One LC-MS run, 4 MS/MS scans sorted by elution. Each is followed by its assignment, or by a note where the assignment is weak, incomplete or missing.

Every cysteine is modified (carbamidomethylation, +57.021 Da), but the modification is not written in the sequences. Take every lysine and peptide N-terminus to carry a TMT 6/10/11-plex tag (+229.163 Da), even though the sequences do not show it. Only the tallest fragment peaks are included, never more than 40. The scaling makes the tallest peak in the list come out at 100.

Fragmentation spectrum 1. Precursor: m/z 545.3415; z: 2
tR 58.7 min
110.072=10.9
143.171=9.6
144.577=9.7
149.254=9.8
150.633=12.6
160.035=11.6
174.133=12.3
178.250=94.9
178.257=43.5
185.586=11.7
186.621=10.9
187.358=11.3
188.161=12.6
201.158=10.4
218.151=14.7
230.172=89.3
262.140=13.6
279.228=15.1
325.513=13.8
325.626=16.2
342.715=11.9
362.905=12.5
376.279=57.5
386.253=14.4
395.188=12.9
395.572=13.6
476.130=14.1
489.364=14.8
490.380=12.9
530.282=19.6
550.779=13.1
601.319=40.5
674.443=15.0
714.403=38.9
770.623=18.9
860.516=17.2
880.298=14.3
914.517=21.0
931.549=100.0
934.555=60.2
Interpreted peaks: nothing assigned
Proposed sequence: none found

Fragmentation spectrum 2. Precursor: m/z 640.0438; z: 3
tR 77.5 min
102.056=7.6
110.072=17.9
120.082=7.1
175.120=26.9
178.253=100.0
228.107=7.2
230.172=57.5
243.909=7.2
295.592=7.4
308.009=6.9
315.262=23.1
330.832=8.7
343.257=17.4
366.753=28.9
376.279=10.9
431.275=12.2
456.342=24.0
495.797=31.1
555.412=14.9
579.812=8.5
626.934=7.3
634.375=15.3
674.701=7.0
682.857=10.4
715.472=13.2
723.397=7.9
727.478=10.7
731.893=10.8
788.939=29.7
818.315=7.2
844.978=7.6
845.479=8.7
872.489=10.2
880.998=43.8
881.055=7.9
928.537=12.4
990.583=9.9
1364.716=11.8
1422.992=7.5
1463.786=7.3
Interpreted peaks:
* 175.120 = y1
* 366.753 = y4++
* 431.275 = y5++
* 990.583 = y6
* 495.797 = y6++
* 731.893 = y11++
* 343.257 = b1
* 456.342 = b2
* 555.412 = b3
* 928.537 = b7
* 715.472 = y4-NH3
* 315.262 = a1
* 102.056 = immonium E
* 230.172 = intact tag
Proposed sequence: LIVGNSDEESLKR [good]

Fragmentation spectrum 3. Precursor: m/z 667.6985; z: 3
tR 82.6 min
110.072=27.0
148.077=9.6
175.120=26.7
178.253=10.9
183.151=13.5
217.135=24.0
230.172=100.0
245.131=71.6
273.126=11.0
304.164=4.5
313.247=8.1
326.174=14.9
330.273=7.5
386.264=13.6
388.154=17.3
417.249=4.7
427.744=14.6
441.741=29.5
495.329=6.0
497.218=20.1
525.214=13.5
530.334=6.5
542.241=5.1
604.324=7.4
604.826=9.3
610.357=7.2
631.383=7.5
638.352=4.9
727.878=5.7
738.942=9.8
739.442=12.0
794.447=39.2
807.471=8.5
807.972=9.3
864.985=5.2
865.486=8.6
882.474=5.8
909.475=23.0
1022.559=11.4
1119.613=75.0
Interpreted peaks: nothing assigned
Proposed sequence: unknown

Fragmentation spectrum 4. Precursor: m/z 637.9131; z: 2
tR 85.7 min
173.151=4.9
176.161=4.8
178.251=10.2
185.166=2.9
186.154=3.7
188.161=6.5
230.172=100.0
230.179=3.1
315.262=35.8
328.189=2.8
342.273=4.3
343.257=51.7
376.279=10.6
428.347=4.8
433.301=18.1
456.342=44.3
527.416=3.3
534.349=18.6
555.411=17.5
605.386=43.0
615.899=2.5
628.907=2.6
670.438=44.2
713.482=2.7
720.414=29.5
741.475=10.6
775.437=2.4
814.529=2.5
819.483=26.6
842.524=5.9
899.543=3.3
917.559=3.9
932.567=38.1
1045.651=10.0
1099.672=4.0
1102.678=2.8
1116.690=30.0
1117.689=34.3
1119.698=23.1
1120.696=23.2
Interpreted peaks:
* 376.279 = y1
* 433.301 = y2
* 819.483 = y6
* 932.567 = y7
* 343.257 = b1
* 456.342 = b2
* 842.524 = b6
* 899.543 = b7
* 315.262 = a1
* 428.347 = a2
* 814.529 = a6
* 628.907 = precursor-H2O++
* 230.172 = intact tag
Proposed sequence: LLSDLAGK [speculative]

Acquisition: The sample originates from Desulfitobacterium hafniense DCB-2. Proteolysis: trypsin. Tandem mass spectra were obtained on Orbitrap Fusion Lumos by means of HCD fragmentation.